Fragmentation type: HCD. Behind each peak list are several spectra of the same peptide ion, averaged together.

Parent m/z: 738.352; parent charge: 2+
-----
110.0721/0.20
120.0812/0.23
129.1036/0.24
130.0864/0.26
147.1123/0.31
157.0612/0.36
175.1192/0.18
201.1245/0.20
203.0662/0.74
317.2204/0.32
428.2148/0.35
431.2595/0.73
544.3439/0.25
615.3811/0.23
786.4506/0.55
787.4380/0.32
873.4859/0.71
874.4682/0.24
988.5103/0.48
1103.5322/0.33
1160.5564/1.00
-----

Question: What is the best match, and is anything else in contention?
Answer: SDLGDDSGNAINGIK
Confidence in the match: confident

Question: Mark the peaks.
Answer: {"y1-H2O": 129.1036, "y1-NH3": 130.0864, "y1": 147.1123, "b2": 203.0662, "y3": 317.2204, "y4": 431.2595, "y5": 544.3439, "y6": 615.3811, "y8": 786.4506, "y9": 873.4859, "y10": 988.5103, "y11": 1103.5322, "y12": 1160.5564}

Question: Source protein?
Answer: Nucleoside-specific channel-forming protein Tsx (tsx, P0A927), residues 215 to 229.

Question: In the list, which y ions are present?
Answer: y1, y3, y4, y5, y6, y8, y9, y10, y11 and y12.

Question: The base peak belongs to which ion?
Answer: The annotation at m/z 1160.5564 is y12, which stands for the last 12 residues (GDDSGNAINGIK), charge 1+.

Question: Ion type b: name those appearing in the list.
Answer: b2.